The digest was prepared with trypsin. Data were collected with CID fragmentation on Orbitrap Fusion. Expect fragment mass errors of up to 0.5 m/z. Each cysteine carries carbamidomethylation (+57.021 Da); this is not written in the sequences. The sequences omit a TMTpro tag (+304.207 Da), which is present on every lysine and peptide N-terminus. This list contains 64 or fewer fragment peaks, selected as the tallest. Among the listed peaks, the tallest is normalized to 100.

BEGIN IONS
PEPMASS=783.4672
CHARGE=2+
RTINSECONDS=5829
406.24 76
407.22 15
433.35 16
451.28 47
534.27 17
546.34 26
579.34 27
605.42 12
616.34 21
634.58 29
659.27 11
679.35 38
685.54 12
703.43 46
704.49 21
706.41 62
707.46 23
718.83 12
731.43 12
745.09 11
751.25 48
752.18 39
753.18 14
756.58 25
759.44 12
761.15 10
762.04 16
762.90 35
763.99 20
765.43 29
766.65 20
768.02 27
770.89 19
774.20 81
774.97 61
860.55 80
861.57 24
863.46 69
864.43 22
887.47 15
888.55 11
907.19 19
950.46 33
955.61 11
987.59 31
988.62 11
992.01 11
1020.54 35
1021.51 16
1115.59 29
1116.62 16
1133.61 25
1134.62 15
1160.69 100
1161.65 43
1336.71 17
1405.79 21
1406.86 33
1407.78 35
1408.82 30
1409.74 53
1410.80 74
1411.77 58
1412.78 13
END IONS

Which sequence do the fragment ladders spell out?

The precursor sits at m/z 783.4672 with charge 2+, so the neutral mass is 1564.920 Da.

Reading the y ions from the C-terminus, with water plus a proton (19.018) as the start:
y1 451.28: +432.26 = K(+304.21)
y2 579.34: +128.06 = Q
y ion 860.55: +281.21 = a gap (residues unknown)
y ion 1020.54: +159.99 = C(+57.02)
y ion 1133.61: +113.07 = L/I
Last y ion to MH+: 432.32 = Q with the terminal +304.21

The b ions, taken from the N-terminus, build up from a proton (1.007):
b1 433.35: +432.34 = Q with the terminal +304.21
b2 546.34: +112.99 = L/I
b3 706.41: +160.07 = C(+57.02)
b ion 987.59: +281.18 = a gap (residues unknown)
b ion 1115.59: +128.00 = Q
Subtracting water and the last b ion from MH+: 432.33 = K(+304.21)

Partial sequence: QLC<gap 281.18>QK. L is written for L/I.

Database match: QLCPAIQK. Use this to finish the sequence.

281.18 Da is PAI, whose residues add up to 281.174.
Calculated mass 1564.926 Da; observed 1564.920 Da.

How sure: high
Other candidates: TPLSPSPMK (very low)
Annotation under the best match: 433.35 -> b1+ | 451.28 -> y1+ | 546.34 -> b2+ | 579.34 -> y2+ | 706.41 -> b3+ | 707.46 -> b3+ isotope | 774.20 -> p-H2O++ | 860.55 -> y5+ | 861.57 -> y5+ isotope | 987.59 -> b6+ | 988.62 -> b6+ isotope | 1020.54 -> y6+ | 1021.51 -> y6+ isotope | 1115.59 -> b7+ | 1133.61 -> y7+ | 1134.62 -> y7+ isotope